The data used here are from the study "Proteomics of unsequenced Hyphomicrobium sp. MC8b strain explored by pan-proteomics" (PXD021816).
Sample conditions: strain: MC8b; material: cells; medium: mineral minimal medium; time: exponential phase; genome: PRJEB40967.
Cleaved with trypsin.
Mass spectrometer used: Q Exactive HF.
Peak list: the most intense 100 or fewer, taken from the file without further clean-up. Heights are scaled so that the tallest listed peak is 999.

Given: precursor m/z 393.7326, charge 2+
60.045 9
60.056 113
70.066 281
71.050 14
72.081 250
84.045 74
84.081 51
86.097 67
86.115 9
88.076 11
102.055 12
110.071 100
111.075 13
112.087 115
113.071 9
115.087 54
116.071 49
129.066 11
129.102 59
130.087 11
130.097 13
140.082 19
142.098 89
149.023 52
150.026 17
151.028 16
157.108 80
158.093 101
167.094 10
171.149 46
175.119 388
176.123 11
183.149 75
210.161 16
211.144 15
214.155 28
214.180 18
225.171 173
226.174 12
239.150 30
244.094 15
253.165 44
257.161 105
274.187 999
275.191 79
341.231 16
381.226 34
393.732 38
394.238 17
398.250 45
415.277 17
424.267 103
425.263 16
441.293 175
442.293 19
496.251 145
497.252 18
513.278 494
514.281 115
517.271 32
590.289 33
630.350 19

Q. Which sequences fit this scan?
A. RIAGDVR
Chance of being right: 99%
Next best: n/a

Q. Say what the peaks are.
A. 72.081 Imm-V | 86.097 Imm-L/I | 112.087 Imm-R-NH3 | 129.066 internal AG | 157.108 y1-H2O | 158.093 y1-NH3 | 175.119 y1 | 176.123 y1 isotope | 244.094 internal AGD | 253.165 b2-NH3 | 257.161 y2-NH3 | 274.187 y2 | 275.191 y2 isotope | 341.231 b3 | 381.226 b4-NH3 | 393.732 precursor^2+ | 394.238 precursor^2+ isotope | 398.250 b4 | 496.251 b5-NH3 | 497.252 b5-NH3 isotope | 513.278 b5 | 514.281 b5 isotope | 517.271 y5 | 630.350 y6